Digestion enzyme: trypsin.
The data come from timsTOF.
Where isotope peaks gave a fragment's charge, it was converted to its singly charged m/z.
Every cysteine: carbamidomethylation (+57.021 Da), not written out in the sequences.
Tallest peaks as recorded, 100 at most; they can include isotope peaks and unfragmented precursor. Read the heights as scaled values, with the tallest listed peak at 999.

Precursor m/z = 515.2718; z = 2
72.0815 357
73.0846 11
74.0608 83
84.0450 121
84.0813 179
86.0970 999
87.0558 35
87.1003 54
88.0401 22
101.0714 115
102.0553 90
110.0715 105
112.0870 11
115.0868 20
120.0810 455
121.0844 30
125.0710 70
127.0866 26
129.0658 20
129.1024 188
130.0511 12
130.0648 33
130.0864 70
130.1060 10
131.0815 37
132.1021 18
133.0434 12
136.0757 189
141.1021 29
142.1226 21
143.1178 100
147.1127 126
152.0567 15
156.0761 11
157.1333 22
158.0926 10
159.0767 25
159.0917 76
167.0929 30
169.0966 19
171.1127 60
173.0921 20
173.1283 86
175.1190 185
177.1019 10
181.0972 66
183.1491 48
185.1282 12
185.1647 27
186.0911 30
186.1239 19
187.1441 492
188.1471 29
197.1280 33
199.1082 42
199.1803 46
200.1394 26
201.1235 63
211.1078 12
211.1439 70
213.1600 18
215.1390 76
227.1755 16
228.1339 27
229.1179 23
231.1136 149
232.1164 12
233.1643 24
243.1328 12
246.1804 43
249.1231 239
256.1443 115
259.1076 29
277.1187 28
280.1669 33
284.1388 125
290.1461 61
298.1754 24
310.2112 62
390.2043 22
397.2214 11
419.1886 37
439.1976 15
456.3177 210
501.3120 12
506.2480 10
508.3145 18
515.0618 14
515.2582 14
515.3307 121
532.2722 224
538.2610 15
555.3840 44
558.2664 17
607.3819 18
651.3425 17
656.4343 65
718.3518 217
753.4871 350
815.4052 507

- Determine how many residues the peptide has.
  Residues: 8.

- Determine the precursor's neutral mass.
  1028.529 Da, which is the difference m/z − 1.00728 multiplied by 2.

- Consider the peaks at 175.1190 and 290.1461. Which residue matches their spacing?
  Gap 115.0271: aspartate (D), residue mass 115.0269.

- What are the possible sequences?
  TIPWLEDR, 99%

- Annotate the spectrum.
  a1	74.06
imm. E-H2O	84.05
imm. L/I	86.10
imm. L/I iso1	87.10
imm. D	88.04
imm. E	102.06
imm. R-NH3	112.09
y1-NH3	158.09
imm. W	159.09
y1	175.12
a2	187.14
a2 iso1	188.15
b2-H2O	197.13
b2	215.14
y2	290.15
int. IPW	397.22
y3	419.19
y4	532.27
y5	718.35
y6	815.41

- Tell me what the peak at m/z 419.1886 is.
  The peak at m/z 419.1886 is the ion y3, which here means the last 3 residues (EDR), charge 1+.